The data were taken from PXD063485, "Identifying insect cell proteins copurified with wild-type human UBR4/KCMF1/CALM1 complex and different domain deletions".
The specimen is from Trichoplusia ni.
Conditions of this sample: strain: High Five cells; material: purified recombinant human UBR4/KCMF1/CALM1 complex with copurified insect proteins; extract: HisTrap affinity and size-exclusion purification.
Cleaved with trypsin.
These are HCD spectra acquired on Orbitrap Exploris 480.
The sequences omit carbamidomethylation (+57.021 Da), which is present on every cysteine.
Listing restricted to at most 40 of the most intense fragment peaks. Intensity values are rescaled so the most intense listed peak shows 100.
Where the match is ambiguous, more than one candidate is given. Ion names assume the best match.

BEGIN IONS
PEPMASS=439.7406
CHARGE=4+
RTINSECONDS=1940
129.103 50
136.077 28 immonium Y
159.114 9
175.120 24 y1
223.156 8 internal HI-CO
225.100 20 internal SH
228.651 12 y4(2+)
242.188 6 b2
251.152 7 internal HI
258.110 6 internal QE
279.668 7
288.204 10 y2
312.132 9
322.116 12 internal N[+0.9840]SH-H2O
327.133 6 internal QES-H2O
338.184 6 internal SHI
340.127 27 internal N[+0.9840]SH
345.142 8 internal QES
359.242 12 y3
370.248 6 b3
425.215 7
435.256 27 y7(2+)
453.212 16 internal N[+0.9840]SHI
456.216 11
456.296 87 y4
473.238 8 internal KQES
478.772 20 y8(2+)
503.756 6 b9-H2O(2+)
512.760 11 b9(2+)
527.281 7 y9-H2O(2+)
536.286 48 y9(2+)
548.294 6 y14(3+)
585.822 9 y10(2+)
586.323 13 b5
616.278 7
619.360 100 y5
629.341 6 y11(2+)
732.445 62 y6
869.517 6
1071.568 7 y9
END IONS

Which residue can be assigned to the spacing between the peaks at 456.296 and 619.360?
The distance between the peaks is 163.064, which fits the residue mass of tyrosine (Y), 163.063.

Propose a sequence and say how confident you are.
IKQESVN[+0.9840]SHIYPAIR
Match probability: 0.99